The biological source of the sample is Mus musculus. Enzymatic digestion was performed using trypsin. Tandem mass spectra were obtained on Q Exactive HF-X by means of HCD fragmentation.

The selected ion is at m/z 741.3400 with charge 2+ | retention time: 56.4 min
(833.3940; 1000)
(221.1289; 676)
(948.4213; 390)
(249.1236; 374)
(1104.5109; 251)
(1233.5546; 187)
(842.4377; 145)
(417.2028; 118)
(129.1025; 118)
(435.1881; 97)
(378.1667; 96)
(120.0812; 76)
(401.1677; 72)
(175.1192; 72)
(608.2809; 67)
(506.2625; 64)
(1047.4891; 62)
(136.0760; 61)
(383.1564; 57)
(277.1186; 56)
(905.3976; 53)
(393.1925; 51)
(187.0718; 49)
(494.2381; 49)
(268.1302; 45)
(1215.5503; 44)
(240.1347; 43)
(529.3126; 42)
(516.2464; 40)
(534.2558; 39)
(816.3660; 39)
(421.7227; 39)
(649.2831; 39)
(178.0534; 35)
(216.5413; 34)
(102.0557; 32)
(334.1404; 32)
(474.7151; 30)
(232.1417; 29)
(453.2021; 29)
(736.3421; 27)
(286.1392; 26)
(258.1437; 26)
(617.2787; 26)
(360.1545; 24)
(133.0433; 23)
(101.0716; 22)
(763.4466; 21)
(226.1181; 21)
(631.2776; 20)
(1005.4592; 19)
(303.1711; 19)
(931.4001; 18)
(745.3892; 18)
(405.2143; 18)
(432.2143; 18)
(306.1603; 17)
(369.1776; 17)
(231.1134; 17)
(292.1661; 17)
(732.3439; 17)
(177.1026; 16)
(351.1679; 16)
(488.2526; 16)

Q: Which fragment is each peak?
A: 175.1192 [y1 +R], 306.1603 [y2 +M], 393.1925 [y3 +S], 494.2381 [y4 +T], 608.2809 [y5 +N], 736.3421 [y6 +Q], 833.3940 [y7 +P], 417.2028 [y7++], 948.4213 [y8 +D], 474.7151 [y8++], 1047.4891 [y9 +V], 1104.5109 [y10 +G], 1233.5546 [y11 +E], 617.2787 [y11++], 249.1236 [b2 +TF], 378.1667 [b3 +E], 435.1881 [b4 +G], 534.2558 [b5 +V], 649.2831 [b6 +D], 816.3660 [y7-NH3], 931.4001 [y8-NH3], 1215.5503 [y11-H2O], 231.1134 [b2-H2O], 360.1545 [b3-H2O], 516.2464 [b5-H2O], 631.2776 [b6-H2O], 221.1289 [a2], 506.2625 [a5], 187.0718 [int. EG], 226.1181 [int. PQ], 268.1302 [int. EGV-H2O], 277.1186 [int. FE], 286.1392 [int. EGV], 334.1404 [int. FEG], 369.1776 [int. GVDP], 401.1677 [int. EGVD], 101.0716 [Imm-Q], 102.0557 [Imm-E], 120.0812 [Imm-F]

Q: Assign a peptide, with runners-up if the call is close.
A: TFEGVDPQNTSMR
Confidence: very strong

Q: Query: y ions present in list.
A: y1, y2, y3, y4, y5, y6, y7, y8, y9, y10 and y11.